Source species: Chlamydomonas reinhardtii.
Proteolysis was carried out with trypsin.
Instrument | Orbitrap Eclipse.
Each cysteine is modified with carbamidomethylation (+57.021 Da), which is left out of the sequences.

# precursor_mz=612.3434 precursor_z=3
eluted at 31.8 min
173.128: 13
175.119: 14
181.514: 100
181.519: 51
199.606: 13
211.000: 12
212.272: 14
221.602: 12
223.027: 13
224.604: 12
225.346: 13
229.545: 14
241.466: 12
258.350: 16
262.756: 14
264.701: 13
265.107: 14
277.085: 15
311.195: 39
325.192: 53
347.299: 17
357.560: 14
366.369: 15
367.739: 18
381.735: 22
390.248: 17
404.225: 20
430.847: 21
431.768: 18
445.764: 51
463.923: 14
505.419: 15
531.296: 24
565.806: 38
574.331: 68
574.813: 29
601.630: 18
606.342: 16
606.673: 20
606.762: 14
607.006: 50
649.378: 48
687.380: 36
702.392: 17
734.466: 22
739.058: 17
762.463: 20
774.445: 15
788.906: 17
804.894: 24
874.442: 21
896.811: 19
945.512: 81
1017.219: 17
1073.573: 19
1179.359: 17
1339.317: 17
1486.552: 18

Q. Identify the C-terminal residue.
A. R = arginine.

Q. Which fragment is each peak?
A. y1+ +R 175.12; y4+ +TGA 404.23; y6+ +GL 574.33; y8+ +SL 774.45; y10+ +GN 945.51; y11+ +Q 1073.57; b5+ 649.38; b5++ 325.19; b6+ +L 762.46; b6++ 381.74; b7++ +Q 445.76; b9++ +GN 531.30; b10++ +S 574.81; b10-H2O++ 565.81; a6+ 734.47; prec-H2O+++ 606.34; prec-NH3+++ 606.67

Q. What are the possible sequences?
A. LRELHLQGNSLGLTGAR 99%

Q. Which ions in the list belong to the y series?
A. y1, y4, y6, y8, y10 and y11.

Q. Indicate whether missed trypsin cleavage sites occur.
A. Yes, 1; the enzyme did not cut after R2.

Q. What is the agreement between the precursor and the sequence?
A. We calculate m/z 612.3464, so the error is -4.9 ppm.

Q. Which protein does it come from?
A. Flagellar associated protein (CHLRE_12g529800v5, A0A2K3D4R6), residues 216 to 232.